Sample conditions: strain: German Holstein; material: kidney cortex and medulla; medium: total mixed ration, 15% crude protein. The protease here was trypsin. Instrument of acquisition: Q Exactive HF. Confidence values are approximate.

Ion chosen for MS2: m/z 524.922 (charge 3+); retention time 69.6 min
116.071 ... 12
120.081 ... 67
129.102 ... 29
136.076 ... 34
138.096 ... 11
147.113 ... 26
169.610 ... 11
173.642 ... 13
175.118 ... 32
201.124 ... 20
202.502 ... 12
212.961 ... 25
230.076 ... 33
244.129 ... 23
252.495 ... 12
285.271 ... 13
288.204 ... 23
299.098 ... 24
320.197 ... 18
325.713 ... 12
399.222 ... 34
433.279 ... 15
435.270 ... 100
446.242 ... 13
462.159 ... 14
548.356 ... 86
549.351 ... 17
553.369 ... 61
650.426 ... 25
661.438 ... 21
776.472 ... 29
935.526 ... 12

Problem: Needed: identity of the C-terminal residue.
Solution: R, that is, arginine.

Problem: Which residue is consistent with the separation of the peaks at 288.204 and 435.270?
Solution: Between the peaks lies a gap of 147.066, matching phenylalanine (F), for which the residue mass is 147.068.

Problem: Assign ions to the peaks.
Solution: y(1)+ +R 175.118; y(2)+ +I 288.204; y(3)+ +F 435.270; y(4)+ +L 548.356; y(5)+ +L 661.438; y(6)+ +D 776.472; b(2)+ +ND 230.076; b(3)-H2O+ 299.098; b(4)-H2O+ 462.159; imm(F) 120.081; imm(Y) 136.076

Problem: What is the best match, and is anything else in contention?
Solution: {"NDSYSTEDLLFIR": "99%"}